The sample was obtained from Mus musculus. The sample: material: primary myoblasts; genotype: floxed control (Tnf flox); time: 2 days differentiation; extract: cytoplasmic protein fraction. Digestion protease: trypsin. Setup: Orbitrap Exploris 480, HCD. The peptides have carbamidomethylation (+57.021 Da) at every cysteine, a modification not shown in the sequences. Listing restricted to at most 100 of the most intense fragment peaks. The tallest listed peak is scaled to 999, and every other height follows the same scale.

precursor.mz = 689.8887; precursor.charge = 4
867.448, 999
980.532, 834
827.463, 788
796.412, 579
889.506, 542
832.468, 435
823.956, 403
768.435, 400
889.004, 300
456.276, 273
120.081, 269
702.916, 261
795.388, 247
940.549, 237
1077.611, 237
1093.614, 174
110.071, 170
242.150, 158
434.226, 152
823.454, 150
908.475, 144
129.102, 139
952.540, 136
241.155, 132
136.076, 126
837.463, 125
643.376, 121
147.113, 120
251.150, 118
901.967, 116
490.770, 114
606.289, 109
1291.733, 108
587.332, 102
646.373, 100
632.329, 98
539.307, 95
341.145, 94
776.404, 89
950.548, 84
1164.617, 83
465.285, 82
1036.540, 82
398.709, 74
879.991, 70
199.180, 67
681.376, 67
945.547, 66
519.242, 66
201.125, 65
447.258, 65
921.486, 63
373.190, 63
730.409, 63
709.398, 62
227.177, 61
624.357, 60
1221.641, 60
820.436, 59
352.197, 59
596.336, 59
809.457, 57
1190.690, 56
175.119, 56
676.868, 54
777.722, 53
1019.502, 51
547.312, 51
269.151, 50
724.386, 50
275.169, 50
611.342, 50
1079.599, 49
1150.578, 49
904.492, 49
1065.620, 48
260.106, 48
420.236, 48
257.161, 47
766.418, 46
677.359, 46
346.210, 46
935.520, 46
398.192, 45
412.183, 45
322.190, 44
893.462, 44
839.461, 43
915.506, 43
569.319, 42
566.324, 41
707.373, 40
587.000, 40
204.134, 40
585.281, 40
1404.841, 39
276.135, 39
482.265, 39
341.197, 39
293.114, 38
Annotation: y1 +K = 147.113 | y2 +Q = 275.169 | y3 +A = 346.210 | y4 +T = 447.258 | y6 +PV = 643.376 | y6 2+ = 322.190 | y7 +S = 730.409 | y8 +P = 827.463 | y9 +L = 940.549 | y10 +H = 1077.611 | y10 2+ = 539.307 | y11 +I = 1190.690 | y12 +T = 1291.733 | y12 2+ = 646.373 | y13 +I = 1404.841 | y13 2+ = 702.916 | y14 2+ +M = 768.435 | y15 2+ +Q = 832.468 | y16 2+ +L = 889.004 | y17 2+ +L = 945.547 | b3 +RWL = 456.276 | b5 +PA = 624.357 | b6 +G = 681.376 | b6 2+ = 341.197 | b7 +D = 796.412 | b7 2+ = 398.709 | b8 +A = 867.448 | b8 2+ = 434.226 | b9 +L = 980.532 | b9 2+ = 490.770 | b10 +L = 1093.614 | b10 2+ = 547.312 | b11 2+ +Q = 611.342 | b12 2+ +M = 676.868 | y1-H2O = 129.102 | y2-H2O = 257.161 | y8-H2O = 809.457 | y11-NH3 2+ = 587.332 | y15-H2O 2+ = 823.454 | y15-NH3 2+ = 823.956 | y16-H2O 2+ = 879.991 | a9 = 952.540 | a10 = 1065.620 | int LL-CO = 199.180 | int VT = 201.125 | int LL = 227.177 | int LQ = 242.150 | int IH = 251.150 | int QM = 260.106 | int PAGD = 341.145 | int TIH = 352.197 | int LQM = 373.190 | int PAGDA = 412.183 | int ITIH = 465.285 | imm(H) = 110.071 | y16 2+ iso1 = 889.506
Ranking:
#1 RWLPAGDALLQMITIHLPSPVTAQK [99%]
Elemental formula: C126H206N34O33S
Theoretical neutral mass: 2755.5207 Da
Bonds covered: 20 of 24
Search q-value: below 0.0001
From protein: Elongation factor 2 (Eef2, P58252)
Taxon: Mus musculus
Observed mass: 2755.526 Da